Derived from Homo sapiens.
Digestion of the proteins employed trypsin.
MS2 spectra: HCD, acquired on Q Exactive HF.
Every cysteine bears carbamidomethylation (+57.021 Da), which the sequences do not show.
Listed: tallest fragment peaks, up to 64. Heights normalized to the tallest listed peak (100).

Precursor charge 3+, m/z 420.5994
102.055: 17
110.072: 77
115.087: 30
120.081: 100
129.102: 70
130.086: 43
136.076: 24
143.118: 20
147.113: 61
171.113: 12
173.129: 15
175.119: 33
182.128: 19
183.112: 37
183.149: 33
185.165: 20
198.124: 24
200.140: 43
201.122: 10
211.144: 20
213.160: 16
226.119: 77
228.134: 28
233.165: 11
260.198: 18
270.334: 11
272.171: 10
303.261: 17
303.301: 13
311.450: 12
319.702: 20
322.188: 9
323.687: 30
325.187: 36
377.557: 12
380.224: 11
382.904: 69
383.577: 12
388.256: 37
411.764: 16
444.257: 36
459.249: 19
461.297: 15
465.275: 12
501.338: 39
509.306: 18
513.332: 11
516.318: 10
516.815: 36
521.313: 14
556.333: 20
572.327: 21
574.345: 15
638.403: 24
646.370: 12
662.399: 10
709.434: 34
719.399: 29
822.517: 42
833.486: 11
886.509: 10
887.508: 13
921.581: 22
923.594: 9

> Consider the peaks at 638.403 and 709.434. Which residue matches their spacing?
The gap is 71.031, which matches alanine (A), residue mass 71.037.

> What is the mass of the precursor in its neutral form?
It comes to 1258.776 Da, via (m/z − 1.00728) × 3.

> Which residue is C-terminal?
K, that is, lysine.

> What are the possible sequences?
#1 LPQVLAHLGALK (99%)

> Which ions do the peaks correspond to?
110.072 immonium H, 129.102 y1-H2O, 382.904 y11³⁺, 147.113 y1, 130.086 y1-NH3, 822.517 y8, 501.338 y5, 388.256 y4, 325.187 internal PQV, 516.815 y10-NH3²⁺, 709.434 y7, 183.149 a2, 638.403 y6, 921.581 y9, 319.702 y6²⁺, 211.144 b2, 509.306 internal PQVLA, 260.198 y2, 411.764 y8²⁺, 461.297 y9²⁺, 465.275 b9²⁺, 646.370 internal PQVLAH, 380.224 b7²⁺, 322.188 internal LAH